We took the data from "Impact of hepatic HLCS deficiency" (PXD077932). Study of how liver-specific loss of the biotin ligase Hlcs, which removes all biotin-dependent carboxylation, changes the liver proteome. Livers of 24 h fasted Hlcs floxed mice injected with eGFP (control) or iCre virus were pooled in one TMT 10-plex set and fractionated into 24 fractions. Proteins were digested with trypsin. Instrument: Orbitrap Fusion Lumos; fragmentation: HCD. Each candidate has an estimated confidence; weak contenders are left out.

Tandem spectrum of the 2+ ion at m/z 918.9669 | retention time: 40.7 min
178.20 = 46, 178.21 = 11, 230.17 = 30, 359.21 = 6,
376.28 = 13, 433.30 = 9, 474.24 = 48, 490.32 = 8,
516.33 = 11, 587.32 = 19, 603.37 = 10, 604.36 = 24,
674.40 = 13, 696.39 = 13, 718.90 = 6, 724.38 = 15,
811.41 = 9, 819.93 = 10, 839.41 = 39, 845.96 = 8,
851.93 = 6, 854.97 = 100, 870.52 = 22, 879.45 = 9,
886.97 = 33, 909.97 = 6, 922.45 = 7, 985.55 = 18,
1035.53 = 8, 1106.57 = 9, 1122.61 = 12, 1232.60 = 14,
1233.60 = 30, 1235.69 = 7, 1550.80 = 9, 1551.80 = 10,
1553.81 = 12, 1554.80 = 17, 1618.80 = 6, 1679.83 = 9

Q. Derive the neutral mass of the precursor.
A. 1835.919 Da, which is the difference m/z − 1.00728 multiplied by 2.

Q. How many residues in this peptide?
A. Its length is 12 residues.

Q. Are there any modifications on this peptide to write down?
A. Yes - a TMT 6/10/11-plex tag on the N-terminus, oxidation on M6, oxidation on M10 and a TMT 6/10/11-plex tag on K12.

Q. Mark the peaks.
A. 376.28 -> y1 +K(+229.16), 433.30 -> y2 +G, 359.21 -> b1 +(+229.16)-E, 474.24 -> b2 +D, 587.32 -> b3 +L, 724.38 -> b4 +H, 839.41 -> b5 +D, 516.33 -> y3-64, 603.37 -> y4-64, 674.40 -> y5-64, 1232.60 -> y9-18, 922.45 -> b6-64, 1035.53 -> b7-64, 1106.57 -> b8-64, 696.39 -> a4, 811.41 -> a5, 886.97 -> precursor-64^2, 230.17 -> tag ion

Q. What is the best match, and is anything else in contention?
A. (+229.16)-EDLHDM(+15.99)LASM(+15.99)GK(+229.16), probability 99%

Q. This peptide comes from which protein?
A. Myosin, light chain 12A, regulatory, non-sarcomeric (Myl12a, Q6ZWQ9), residues 52 to 63; the same sequence is also encoded elsewhere (other genes: 2).

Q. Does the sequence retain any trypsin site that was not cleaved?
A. Zero missed sites.